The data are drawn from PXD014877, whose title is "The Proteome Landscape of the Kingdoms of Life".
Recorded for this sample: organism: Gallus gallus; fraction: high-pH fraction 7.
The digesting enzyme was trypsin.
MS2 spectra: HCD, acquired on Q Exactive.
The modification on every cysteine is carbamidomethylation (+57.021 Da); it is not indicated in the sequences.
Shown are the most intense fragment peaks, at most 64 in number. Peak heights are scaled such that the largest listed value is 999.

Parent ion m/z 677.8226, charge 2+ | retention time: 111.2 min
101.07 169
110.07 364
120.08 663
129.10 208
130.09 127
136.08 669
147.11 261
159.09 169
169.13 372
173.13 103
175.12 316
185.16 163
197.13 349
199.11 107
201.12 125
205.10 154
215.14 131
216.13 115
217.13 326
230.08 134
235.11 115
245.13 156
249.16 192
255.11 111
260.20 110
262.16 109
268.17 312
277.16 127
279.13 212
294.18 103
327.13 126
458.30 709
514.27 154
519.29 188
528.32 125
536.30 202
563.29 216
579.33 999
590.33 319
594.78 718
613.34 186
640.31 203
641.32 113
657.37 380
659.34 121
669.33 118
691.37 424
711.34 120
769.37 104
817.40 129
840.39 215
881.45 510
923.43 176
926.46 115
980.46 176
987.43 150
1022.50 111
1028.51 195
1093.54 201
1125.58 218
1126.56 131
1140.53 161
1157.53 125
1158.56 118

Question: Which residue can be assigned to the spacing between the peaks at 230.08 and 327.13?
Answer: A difference of 97.05 is observed; it matches proline (P), residue mass 97.05.

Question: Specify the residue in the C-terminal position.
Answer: R, that is, arginine.

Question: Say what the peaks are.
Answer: 175.12 [y1 +R], 262.16 [y2 +S], 519.29 [y5 +GSL], 590.33 [y6 +A], 691.37 [y7 +T], 881.45 [y8 +W(+3.99)], 1028.51 [y9 +F], 1125.58 [y10 +P], 563.29 [y10^2], 230.08 [b2 +ND], 327.13 [b3 +P], 245.13 [y2-NH3], 120.08 [imm F], 159.09 [imm W]

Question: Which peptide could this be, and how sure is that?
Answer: NDPFW(+3.99)TAGSLSR (0.90)

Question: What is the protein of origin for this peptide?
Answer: Glycerophosphodiester phosphodiesterase domain-containing protein 5 (GDPD5, Q3KTM2, Gallus gallus), residues 317 to 328.

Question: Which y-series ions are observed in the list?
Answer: y1, y2, y5, y6, y7, y8, y9 and y10.